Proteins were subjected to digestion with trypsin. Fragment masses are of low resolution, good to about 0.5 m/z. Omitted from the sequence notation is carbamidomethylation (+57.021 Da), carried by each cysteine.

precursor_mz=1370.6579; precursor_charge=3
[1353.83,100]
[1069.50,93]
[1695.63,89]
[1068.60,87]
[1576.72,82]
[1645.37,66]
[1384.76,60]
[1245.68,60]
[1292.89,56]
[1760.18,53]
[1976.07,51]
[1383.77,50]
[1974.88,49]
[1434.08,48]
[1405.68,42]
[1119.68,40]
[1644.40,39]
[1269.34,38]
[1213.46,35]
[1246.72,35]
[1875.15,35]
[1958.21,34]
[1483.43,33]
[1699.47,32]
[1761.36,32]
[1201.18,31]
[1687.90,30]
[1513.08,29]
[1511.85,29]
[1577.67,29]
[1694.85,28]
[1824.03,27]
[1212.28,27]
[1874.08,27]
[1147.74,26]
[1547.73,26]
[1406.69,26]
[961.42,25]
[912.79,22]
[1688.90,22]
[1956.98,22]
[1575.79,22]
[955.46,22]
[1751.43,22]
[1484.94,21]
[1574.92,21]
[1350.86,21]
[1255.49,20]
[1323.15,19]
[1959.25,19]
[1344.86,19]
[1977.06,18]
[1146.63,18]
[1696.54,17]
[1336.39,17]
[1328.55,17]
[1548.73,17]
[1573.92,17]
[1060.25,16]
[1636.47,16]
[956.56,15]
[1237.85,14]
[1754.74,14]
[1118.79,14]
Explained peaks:
1068.60 → y19++
1146.63 → b10+
1212.28 → y21++
1245.68 → b11+
1246.72 → b11+ 13C
1255.49 → y33+++
1269.34 → y22++
1383.77 → y12+
1405.68 → b12+
1406.69 → b12+ 13C
1511.85 → y13+
1547.73 → y27++
1573.92 → b14+
1575.79 → y28++
1644.40 → y29++
1687.90 → b15+
1688.90 → b15+ 13C
1694.85 → y30++
1956.98 → b17-H2O+
1974.88 → b17+
1976.07 → b17+ 13C
Assignment: AFQFVETHGEVCPANWTPESPTIKPSPTASKEYFEK
Reliability: 90%
Not ruled out: none in contention
PTMs: only the fixed ones
Error: +0.0 ppm
Share of listed intensity explained: 34%
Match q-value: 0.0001
Observed mass: 4108.952 Da